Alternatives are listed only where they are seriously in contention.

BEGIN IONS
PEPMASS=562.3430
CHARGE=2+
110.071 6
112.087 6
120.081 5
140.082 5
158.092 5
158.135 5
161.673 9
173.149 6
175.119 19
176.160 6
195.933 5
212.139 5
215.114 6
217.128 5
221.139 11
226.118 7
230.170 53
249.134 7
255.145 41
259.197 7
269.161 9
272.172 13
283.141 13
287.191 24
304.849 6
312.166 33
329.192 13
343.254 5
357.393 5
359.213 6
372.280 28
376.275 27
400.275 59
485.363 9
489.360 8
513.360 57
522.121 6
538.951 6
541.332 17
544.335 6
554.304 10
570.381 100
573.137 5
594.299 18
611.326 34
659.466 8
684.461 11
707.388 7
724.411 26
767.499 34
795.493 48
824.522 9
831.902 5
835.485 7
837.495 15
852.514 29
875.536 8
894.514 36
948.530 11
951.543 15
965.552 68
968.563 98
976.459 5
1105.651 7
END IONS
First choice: (+229.16)-GLLGPQGPR, 99%
Modified residues: a TMT 6/10/11-plex tag on the N-terminus
Share of listed intensity explained: 61%
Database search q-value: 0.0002
Protein match: Collagen type V alpha 2 chain (COL5A2, A0A8C0N620)
Species: Canis lupus
Precursor neutral mass: 1122.671 Da
Residues the ladder does not order: P5-Q6
Assignments:
570.381,b4+
400.275,b2+
513.360,b3+
230.170,tag ion
795.493,b6+
255.145,y2-NH3+
767.499,a6+
611.326,y6+
312.166,y3-NH3+
852.514,b7+
372.280,a2+
724.411,y7+
287.191,b1+
175.119,y1+
594.299,y6-NH3+
837.495,y8+
272.172,y2+
329.192,y3+
283.141,internal GPQ
554.304,y5+
485.363,a3+
824.522,a7+
835.485,b7-NH3+
226.118,internal PQ
707.388,y7-NH3+
259.197,a1+
112.087,Imm-R-NH3
158.092,y1-NH3+

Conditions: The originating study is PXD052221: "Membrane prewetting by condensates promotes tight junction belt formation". Taxon: Canis lupus familiaris. The sample: strain: MDCK-II. The proteins had been digested by trypsin. The peptides were measured on Orbitrap Fusion Lumos.